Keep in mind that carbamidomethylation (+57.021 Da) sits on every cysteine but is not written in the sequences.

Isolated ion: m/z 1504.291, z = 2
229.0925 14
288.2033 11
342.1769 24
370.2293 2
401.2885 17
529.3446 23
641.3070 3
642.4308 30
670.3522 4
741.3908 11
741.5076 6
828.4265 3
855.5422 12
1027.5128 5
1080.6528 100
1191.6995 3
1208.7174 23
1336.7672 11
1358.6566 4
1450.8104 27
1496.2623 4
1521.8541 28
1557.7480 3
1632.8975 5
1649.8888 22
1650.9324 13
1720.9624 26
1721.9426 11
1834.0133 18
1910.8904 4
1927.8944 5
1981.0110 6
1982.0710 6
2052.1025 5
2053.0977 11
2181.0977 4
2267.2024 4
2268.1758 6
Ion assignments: y2 +LR at 288.2033; y3 +L at 401.2885; y4 +Q at 529.3446; y5 +L at 642.4308; y6 +V at 741.5076; y7 +N at 855.5422; y9 +PQ at 1080.6528; y10 +Q at 1208.7174; y11 +Q at 1336.7672; y12 +N at 1450.8104; y13 +A at 1521.8541; y14 +Q at 1649.8888; y15 +A at 1720.9624; y16 +L at 1834.0133; y18 +AM[Oxidation] at 2052.1025; y20 +SQ at 2267.2024; b2 +NN at 229.0925; b3 +I at 342.1769; b6 +LSQ at 670.3522; b7 +A at 741.3908; b8 +S at 828.4265; b10 +QA at 1027.5128; b13 +M[Oxidation]LA at 1358.6566; b15 +QA at 1557.7480; b18 +NQQ at 1927.8944; y10-NH3 at 1191.6995; y14-NH3 at 1632.8975; b18-NH3 at 1910.8904; y18 13C at 2053.0977
Plausible peptides:
  NNILSQASQAM[Oxidation]LAQANQQPQNVLQLLR (high, 99%)
PTMs: oxidation on M11
Calculated monoisotopic mass: 3006.5669 Da
Explained intensity: 89%
Bond coverage: 21 of 26
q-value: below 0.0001

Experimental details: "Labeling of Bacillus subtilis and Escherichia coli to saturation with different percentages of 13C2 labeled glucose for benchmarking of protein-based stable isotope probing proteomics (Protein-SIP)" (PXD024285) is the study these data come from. Organisms in this study: Escherichia coli and Bacillus subtilis subsp. subtilis 6051-HGW. Sample details: strain: ATCC 6051; material: cells; medium: Bacillus minimal medium with glucose; treatment: glucose-2-13C labeling; dose: 0% 13C2 glucose (natural abundance). The protein sample was treated with trypsin for digestion. Acquired on Q Exactive Plus with HCD.